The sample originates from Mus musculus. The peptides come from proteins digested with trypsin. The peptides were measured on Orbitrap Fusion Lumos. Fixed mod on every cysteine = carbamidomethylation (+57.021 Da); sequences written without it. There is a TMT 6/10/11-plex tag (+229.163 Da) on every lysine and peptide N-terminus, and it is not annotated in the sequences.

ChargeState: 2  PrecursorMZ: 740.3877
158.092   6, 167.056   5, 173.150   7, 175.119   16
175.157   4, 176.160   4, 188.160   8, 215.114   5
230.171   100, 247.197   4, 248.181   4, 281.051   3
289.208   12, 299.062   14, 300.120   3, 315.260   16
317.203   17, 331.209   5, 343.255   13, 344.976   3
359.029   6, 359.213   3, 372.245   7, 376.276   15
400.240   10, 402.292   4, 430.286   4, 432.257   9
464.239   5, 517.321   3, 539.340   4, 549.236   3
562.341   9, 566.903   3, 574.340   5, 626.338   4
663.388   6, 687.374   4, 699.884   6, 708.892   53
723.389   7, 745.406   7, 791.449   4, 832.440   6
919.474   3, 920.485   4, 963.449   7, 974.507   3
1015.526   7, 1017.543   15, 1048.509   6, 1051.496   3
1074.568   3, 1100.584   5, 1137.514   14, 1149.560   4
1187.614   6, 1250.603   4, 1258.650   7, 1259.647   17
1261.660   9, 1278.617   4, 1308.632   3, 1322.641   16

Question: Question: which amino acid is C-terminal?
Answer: Arginine, written R.

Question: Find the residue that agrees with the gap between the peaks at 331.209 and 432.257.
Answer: The difference is 101.048, which corresponds to threonine (T), residue mass 101.048.

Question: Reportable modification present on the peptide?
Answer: No, there is none to report.

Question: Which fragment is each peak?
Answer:
175.119 y1
331.209 y3
432.257 y4
963.449 y11
1137.514 y13
343.255 b1
430.286 b2
517.321 b3
574.340 b4
745.406 b7
832.440 b8
919.474 b9
1048.509 b10
1149.560 b11
158.092 y1-NH3
215.114 y2-NH3
315.260 a1
402.292 a2
230.171 whole tag

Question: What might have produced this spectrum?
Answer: LSSGGGGSSETVGR
How sure: 0.99
Probably co-isolated: SM(ox)PEQTGEK (2+), giving y1 376.276, b2 464.239, y3 562.341, y4 663.388, y5 791.449, y6 920.485, y7 1017.543